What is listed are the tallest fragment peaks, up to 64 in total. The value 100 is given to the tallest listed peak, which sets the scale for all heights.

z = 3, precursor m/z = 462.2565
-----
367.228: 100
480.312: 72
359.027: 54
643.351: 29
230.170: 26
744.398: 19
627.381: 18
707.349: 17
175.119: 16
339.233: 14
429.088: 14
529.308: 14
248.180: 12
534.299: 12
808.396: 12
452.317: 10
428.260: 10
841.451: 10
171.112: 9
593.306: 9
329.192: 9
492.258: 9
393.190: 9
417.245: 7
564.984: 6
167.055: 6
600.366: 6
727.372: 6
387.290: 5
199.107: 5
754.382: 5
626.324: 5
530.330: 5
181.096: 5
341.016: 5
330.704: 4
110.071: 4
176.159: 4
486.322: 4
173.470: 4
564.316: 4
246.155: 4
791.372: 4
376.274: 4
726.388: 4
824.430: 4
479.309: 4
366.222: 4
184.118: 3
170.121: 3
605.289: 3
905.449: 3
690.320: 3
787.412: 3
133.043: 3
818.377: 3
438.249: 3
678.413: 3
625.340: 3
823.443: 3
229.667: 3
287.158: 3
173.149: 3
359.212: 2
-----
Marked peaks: immonium H (110.071); int. PT-28 (171.112); y1 (175.119); int. PT-18 (181.096); b1^2+ (184.118); int. PT (199.107); cleaved tag (230.170); y2 (246.155); y3-64 (329.192); b4-18^2+ (330.704); a1 (339.233); b1 (367.228); y3 (393.190); y4-64 (428.260); b6-18^2+ (438.249); a2 (452.317); b2 (480.312); y4 (492.258); y5-64 (529.308); y5 (593.306); y6-64 (643.351); b4 (678.413); y6-17 (690.320); y6 (707.349); y7-64 (744.398); y7-17 (791.372); y7 (808.396); y8-64 (841.451); y8 (905.449)
Interpretation: (+229.16)-HIPTNTVM(+15.99)AR
Reliability: very strong, 99%
Elemental formula: C56[13C]4H102N17[15N]O17S
Calculated monoisotopic mass: 1383.7496 Da
Cleavages seen: 9 of 9
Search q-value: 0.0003

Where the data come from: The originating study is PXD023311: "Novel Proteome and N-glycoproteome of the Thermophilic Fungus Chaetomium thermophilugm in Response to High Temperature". The sample originates from Thermochaetoides thermophila. Experimental condition: strain: CGMCC 3.17990; material: mycelium; medium: CCM medium; time: 3 days growth; temperature: 30, 50 and 55 °C mixed in one TMT set; fraction: 17. Digested with trypsin. Peptides were fragmented with HCD and the spectra were recorded on Q Exactive Plus.